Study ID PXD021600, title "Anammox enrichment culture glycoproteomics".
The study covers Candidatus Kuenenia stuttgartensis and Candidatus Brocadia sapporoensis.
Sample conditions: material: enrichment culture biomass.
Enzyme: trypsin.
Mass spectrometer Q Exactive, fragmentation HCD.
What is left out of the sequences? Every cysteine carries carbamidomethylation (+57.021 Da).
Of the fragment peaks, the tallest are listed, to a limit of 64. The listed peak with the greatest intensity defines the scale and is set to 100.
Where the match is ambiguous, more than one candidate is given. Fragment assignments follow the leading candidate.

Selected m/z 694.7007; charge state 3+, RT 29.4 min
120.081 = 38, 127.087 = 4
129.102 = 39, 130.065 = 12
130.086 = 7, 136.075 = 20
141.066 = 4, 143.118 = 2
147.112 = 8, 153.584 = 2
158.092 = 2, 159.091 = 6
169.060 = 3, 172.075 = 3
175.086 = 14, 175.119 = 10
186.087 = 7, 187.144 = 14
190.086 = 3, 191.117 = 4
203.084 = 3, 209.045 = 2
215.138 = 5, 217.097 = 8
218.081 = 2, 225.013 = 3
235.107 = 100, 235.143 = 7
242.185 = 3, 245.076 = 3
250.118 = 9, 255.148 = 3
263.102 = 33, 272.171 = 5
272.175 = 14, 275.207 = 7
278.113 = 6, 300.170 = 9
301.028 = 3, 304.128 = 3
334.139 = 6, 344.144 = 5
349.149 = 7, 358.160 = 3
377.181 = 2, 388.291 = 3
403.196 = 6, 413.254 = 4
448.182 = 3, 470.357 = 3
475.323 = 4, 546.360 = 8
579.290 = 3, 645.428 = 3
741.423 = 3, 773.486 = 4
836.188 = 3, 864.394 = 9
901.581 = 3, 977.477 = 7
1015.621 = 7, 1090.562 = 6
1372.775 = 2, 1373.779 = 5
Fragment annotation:
147.112,y1 +K
275.207,y2 +K
388.291,y3 +L
475.323,y4 +S
546.360,y5 +A
645.428,y6 +V
773.486,y7 +Q
901.581,y8 +K
1015.621,y9 +N
1372.775,y12 +DEI
263.102,b2 +DF
334.139,b3 +A
448.182,b4 +N
129.102,y1-H2O
130.086,y1-NH3
235.107,a2
158.092,AN-CO internal
186.087,AN internal
242.185,LK internal
245.076,DE internal
250.118,NY-CO internal
278.113,NY internal
344.144,VDE internal
349.149,ANY internal
358.160,DEI internal
377.181,NYV internal
120.081,Imm-F
136.075,Imm-Y
Best match: DFANYVDEINKQVASLKK
ID confidence: 0.99
Elemental formula: C93H148N24O30
Theoretical neutral mass: 2081.0793 Da
Stretches of unproven order: D1-F2, Y5-V6, D7-I9